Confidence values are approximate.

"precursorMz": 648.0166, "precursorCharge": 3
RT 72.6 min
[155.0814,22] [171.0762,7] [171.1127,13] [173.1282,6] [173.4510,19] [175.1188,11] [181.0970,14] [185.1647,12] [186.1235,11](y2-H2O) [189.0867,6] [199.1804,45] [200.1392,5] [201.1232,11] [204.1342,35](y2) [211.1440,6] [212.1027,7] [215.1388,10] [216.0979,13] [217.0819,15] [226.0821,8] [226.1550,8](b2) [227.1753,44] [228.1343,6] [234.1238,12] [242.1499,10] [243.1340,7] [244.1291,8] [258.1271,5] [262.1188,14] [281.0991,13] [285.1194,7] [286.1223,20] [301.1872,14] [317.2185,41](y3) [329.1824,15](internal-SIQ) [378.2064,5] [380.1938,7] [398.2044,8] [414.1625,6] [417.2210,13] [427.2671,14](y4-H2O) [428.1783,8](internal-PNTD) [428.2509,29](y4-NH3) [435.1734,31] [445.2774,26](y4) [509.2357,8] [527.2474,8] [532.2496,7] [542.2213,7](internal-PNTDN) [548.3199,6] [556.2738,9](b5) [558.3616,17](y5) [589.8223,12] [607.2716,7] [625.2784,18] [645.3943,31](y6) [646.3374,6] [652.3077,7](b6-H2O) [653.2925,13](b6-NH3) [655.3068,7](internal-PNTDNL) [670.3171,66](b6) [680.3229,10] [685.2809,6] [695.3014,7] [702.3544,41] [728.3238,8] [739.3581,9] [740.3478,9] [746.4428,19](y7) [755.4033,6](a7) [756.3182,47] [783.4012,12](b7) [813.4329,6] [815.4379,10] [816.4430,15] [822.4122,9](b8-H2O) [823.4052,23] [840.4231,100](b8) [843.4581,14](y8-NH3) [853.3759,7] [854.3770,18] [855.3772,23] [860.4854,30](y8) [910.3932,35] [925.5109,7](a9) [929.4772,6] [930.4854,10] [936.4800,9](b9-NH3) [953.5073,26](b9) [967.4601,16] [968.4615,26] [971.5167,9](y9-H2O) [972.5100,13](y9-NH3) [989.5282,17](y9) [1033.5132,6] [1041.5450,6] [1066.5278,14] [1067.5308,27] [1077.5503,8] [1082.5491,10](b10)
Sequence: KPNTDNLGLENTSIQLGK [99%]
Molecular formula: C82H140N24O30; Theoretical neutral mass: 1941.0167 Da; Error: +5.8 ppm; Explained intensity: 40%; Backbone bonds with an ion: 13 of 17; Source protein: Pyridine nucleotide-disulfide oxidoreductase (HMPREF0397_1349, D5RDR4); Protein's organism: Fusobacterium nucleatum; Precursor neutral mass: 1941.028 Da; Order not shown by the fragments: K1-P2, N3-D5, G17-K18

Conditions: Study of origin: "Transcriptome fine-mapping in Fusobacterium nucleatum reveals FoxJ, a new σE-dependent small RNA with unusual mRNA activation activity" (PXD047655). The sample was taken from Fusobacterium nucleatum subsp. nucleatum ATCC 23726. Peptides were produced with trypsin as the protease. How were the spectra acquired? On Orbitrap Fusion, using HCD.